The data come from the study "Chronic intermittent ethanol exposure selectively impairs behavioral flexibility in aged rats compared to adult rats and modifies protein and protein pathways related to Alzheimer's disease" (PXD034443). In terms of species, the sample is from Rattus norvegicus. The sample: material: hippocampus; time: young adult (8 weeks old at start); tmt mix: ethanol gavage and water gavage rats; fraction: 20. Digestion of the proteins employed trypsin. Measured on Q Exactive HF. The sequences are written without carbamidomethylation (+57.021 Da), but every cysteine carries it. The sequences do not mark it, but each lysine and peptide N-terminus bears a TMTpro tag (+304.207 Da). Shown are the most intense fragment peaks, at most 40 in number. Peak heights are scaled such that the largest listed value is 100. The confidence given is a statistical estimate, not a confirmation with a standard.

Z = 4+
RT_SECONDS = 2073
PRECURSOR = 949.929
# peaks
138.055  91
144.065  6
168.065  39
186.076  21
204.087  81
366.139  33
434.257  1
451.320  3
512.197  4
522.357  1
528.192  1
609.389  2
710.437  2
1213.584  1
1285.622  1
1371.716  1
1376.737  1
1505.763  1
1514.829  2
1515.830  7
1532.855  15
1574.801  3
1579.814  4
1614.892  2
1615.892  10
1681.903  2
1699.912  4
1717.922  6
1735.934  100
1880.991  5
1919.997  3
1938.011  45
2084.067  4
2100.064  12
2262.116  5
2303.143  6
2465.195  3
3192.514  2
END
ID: EQNFTSAK carrying about 2264 Da of N-glycan of unsettled composition
Match probability: 90%
Other candidates: none
Precursor neutral mass: 3795.687 Da
Peaks accounted for: 138.055 = HexNAc fragment | 144.065 = HexNAc fragment | 168.065 = HexNAc-2H2O | 186.076 = HexNAc-H2O | 204.087 = HexNAc | 366.139 = HexHexNAc | 434.257 = b(1) | 451.320 = y(1) | 512.197 = HexHexNAcFuc | 522.357 = y(2) | 528.192 = Hex2HexNAc | 609.389 = y(3) | 710.437 = y(4) | 1532.855 = Y0 | 1735.934 = Y1